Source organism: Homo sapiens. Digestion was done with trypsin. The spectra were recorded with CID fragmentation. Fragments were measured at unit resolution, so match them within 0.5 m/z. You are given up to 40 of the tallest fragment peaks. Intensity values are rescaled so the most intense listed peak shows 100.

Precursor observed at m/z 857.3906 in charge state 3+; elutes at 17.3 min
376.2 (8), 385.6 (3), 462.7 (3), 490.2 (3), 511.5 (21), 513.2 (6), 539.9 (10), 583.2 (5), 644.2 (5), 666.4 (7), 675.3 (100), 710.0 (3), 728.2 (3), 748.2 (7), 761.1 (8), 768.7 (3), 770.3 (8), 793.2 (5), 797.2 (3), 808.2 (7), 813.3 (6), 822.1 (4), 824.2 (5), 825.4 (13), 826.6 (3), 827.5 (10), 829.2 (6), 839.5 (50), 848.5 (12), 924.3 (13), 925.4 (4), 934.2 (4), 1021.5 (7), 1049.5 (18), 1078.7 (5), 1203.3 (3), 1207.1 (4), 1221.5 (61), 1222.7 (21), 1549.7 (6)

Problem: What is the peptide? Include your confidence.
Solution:
1. (+229.16)-MEEEGEDGDPSSGPPGPC(+57.02)HK(+229.16) | very high

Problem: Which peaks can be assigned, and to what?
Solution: y1 376.2, y4++ 385.6, y6++ 462.7, b2 490.2, y7++ 511.5, y2 513.2, y8++ 539.9, y11-H2O++ 666.4, y11++ 675.3, b4 748.2, y13++ 761.1, y4 770.3, y5 827.5, y6 924.3, y6 M+1 925.4, b6 934.2, y7 1021.5, b7 1049.5, y8 1078.7, b9-H2O 1203.3, b9 1221.5, b13 1549.7

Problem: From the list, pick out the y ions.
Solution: y1, y2, y4, y5, y6, y7, y8, y11 and y13.

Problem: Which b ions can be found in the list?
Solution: b2, b4, b6, b7, b9 and b13.

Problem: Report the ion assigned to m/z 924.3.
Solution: The peak at m/z 924.3 is y6: the last 6 residues (PGPCHK), charge 1+.

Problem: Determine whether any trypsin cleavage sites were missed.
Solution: None.